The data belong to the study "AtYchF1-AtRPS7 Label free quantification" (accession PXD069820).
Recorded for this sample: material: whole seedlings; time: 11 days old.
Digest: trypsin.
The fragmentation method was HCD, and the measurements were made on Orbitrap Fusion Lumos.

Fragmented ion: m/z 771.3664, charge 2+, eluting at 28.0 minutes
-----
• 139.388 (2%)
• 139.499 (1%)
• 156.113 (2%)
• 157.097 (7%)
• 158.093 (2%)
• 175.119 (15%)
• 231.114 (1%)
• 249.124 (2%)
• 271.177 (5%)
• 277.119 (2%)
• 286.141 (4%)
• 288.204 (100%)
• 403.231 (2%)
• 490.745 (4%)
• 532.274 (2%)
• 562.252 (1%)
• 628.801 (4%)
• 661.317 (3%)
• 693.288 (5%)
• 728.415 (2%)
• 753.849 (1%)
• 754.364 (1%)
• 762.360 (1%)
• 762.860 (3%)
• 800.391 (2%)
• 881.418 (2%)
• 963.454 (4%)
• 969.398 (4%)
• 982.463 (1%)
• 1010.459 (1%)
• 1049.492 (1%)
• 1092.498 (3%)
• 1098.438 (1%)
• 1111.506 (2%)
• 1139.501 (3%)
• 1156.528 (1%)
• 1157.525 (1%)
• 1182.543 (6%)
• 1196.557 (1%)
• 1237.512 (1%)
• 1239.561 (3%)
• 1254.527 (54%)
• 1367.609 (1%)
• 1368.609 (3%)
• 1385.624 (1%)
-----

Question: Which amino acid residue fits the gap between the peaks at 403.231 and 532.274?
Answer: Observed difference: 129.043. Matching residue: glutamate (E). Residue mass: 129.043.

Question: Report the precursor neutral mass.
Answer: 1540.718 Da = 2 × (m/z − 1.00728).

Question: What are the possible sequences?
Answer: GVEFEYREEDLR (high)

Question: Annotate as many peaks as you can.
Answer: {"175.119": "y1+", "288.204": "y2+", "403.231": "y3+", "532.274": "y4+", "661.317": "y5+", "490.745": "y7++", "628.801": "y9++", "1385.624": "y10+", "157.097": "b2+", "286.141": "b3+", "562.252": "b5+", "881.418": "b7+", "1010.459": "b8+", "1139.501": "b9+", "1254.527": "b10+", "1367.609": "b11+", "158.093": "y1-NH3+", "271.177": "y2-NH3+", "800.391": "y6-NH3+", "963.454": "y7-NH3+", "1092.498": "y8-NH3+", "1239.561": "y9-NH3+", "1368.609": "y10-NH3+", "1237.512": "b10-NH3+", "982.463": "a8+", "1111.506": "a9+", "762.360": "prec-H2O++", "762.860": "prec-NH3++", "249.124": "int EF-CO", "277.119": "int EF"}